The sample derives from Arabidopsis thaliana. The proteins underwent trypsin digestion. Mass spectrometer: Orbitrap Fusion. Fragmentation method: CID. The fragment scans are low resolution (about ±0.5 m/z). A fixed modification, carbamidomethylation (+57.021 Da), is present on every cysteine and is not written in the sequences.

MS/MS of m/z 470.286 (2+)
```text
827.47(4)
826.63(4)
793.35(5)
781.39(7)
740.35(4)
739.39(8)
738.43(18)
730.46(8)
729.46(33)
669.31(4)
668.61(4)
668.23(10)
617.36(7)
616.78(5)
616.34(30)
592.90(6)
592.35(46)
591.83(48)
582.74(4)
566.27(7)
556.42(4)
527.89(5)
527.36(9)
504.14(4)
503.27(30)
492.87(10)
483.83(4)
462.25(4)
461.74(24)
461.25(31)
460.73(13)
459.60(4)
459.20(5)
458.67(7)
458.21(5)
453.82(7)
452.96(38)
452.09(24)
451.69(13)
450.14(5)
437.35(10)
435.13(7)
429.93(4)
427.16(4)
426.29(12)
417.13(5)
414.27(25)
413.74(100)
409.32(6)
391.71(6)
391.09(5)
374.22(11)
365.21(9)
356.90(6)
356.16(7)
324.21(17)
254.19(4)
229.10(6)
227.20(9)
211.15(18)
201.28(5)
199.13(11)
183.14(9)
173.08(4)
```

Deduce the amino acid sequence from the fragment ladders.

The neutral mass of the precursor (m/z 470.286, 2+) is 938.557 Da.

y series, C-terminal residue first, counted from water plus a proton (19.018):
y(n) 374.22: +355.20 = a gap, not read here
y(n) 503.27: +129.05 = E
y(n) 616.34: +113.07 = L/I
y(n) 729.46: +113.12 = L/I
y(n) 826.63: +97.17 = P
Whole peptide (MH+) minus the last y ion: 112.93 = L/I

b-ion ladder, read starting at the N-terminus, from a single proton (1.007):
b2 211.15: +210.14 = perhaps L/I + P (order unknown)
b3 324.21: +113.06 = L/I
b4 437.35: +113.14 = L/I
b5 566.27: +128.92 = E
Step from the last b ion to MH+ less water: 355.28 = a gap, not read here

From these steps alone: LPLLE(355.20 Da). Any L could be I.

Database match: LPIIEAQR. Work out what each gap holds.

Gap 355.20 -> AQR (355.197)
Peptide mass: 938.555 Da (calculated).

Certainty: 0.99
Ion assignments: 374.22 is y3; 503.27 is y4; 616.34 is y5; 729.46 is y6; 365.21 is y6 2+; 826.63 is y7; 413.74 is y7 2+; 211.15 is b2; 324.21 is b3; 437.35 is b4; 566.27 is b5; 183.14 is a2; 409.32 is a4; 461.25 is precursor-H2O 2+; 504.14 is y4 isotope; 730.46 is y6 isotope